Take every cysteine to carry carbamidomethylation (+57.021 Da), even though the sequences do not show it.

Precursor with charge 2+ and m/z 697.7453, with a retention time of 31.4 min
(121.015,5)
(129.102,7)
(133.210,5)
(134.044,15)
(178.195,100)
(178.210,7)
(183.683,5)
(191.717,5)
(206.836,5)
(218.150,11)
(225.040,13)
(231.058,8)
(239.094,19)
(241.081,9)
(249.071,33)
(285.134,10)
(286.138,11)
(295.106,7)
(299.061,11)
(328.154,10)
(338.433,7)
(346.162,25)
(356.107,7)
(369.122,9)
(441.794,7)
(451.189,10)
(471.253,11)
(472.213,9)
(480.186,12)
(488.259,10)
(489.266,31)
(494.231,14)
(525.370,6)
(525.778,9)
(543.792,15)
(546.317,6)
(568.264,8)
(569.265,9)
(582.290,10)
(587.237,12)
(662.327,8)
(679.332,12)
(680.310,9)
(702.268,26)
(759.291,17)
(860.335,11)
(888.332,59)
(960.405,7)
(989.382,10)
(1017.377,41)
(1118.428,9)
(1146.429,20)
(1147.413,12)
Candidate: RDAEDDGEEEDD
Chance of being right: 99%
Could also be: n/a
Mods: none
Formula: C51H75N15O31
Calculated monoisotopic mass: 1393.4753 Da
Precursor error: +0.5 ppm
From protein: Acidic leucine-rich nuclear phosphoprotein 32 family member E (ANP32E, Q9BTT0)
Taxon: Homo sapiens
Measured neutral mass: 1393.476 Da
Explained peaks: {"y1": 134.04, "y2": 249.07, "b4": 472.21, "b5": 587.24, "b6": 702.27, "b7": 759.29, "b8": 888.33, "b9": 1017.38, "b10": 1146.43, "y2-H2O": 231.06, "a8": 860.34, "a9": 989.38, "a10": 1118.43}

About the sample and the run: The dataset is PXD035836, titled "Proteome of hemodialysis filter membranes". Biological source: Homo sapiens. Sample conditions: material: hemodialysis membrane eluate; clinical group: end stage renal disease; treatment: hemodialysis; extract: chaotropic buffer elution; method: Orbitrap Fusion Lumos. Proteins were digested with trypsin. Ion dissociation was performed by HCD.